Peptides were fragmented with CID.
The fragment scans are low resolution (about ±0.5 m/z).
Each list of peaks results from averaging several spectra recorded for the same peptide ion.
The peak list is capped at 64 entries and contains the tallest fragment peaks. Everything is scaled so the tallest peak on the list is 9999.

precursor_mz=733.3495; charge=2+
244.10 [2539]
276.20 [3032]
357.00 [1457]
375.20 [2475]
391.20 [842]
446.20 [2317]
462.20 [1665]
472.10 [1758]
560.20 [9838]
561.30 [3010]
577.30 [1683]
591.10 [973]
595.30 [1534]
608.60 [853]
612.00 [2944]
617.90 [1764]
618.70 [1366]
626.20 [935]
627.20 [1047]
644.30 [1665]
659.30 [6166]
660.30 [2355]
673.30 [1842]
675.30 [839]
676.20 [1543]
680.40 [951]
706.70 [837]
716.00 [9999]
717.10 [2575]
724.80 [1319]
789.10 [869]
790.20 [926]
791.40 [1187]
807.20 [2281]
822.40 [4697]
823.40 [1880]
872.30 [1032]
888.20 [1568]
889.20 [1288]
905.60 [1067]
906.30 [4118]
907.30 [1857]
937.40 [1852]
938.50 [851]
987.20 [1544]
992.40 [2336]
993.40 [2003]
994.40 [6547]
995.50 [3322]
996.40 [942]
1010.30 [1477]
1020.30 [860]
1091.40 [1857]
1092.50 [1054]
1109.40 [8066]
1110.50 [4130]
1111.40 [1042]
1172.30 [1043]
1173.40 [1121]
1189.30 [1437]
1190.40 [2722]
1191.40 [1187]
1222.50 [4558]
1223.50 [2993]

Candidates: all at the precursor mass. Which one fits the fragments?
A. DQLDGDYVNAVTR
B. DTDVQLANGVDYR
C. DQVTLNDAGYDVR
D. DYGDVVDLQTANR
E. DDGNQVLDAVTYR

A

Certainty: high, 99%
Assignments:
276.20 y2
375.20 y3
446.20 y4
560.20 y5
659.30 y6
822.40 y7
937.40 y8
994.40 y9
1109.40 y10
1222.50 y11
612.00 y11²⁺
244.10 b2
357.00 b3
472.10 b4
644.30 b6
807.20 b7
906.30 b8
1020.30 b9
1091.40 b10
1190.40 b11
626.20 b6-H2O
627.20 b6-NH3
790.20 b7-NH3
888.20 b8-H2O
1173.40 b11-NH3
992.40 a9
561.30 y5 isotope
660.30 y6 isotope
823.40 y7 isotope
907.30 b8 isotope
938.50 y8 isotope
995.50 y9 isotope
1092.50 b10 isotope
1110.50 y10 isotope
1191.40 b11 isotope
1223.50 y11 isotope